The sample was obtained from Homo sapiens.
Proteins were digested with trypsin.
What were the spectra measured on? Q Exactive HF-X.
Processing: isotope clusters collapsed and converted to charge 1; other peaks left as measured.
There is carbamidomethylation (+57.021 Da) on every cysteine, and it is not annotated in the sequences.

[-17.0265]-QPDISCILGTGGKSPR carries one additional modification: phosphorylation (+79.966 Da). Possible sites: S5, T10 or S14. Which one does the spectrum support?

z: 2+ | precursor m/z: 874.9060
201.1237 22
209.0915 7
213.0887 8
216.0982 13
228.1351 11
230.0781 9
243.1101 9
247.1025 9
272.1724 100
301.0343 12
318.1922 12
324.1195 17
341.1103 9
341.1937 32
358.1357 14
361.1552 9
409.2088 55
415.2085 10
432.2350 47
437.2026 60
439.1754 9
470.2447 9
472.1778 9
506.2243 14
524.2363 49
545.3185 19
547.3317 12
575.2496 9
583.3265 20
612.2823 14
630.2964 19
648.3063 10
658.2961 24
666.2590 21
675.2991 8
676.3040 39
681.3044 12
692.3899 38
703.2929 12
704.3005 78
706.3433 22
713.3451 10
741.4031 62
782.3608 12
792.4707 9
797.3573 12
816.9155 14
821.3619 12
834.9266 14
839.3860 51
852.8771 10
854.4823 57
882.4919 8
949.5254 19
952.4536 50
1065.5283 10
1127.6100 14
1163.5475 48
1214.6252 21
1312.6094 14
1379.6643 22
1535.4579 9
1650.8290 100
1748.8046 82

Answer: S14 ([-17.0265]-QPDISCILGTGGKS[+79.9663]PR). Placement on S14 fits y3 at 439.1754 and y6 at 681.3044; placement on T10 does not. Checked against b5 at 524.2363, y8 at 839.3860 and y9 at 952.4536: S14 fits, no fit for S5.

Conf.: 99%
Assigned peaks: 201.1237 is int. IS, 209.0915 is b2, 213.0887 is int. PD, 216.0982 is int. GTG, 272.1724 is y2, 324.1195 is b3, 341.1937 is y3-98, 361.1552 is int. ISC, 409.2088 is a4, 437.2026 is b4, 439.1754 is y3, 506.2243 is b5-18, 524.2363 is b5, 583.3265 is y6-98, 648.3063 is y12-17(2+), 666.2590 is b6-18, 681.3044 is y6, 713.3451 is y13(2+), 741.4031 is y8-98, 782.3608 is y7, 797.3573 is b7, 821.3619 is y8-18, 839.3860 is y8, 854.4823 is y9-98, 952.4536 is y9, 1065.5283 is y10, 1127.6100 is y11-98, 1214.6252 is y12-98, 1312.6094 is y12, 1379.6643 is b14-98, 1748.8046 is precursor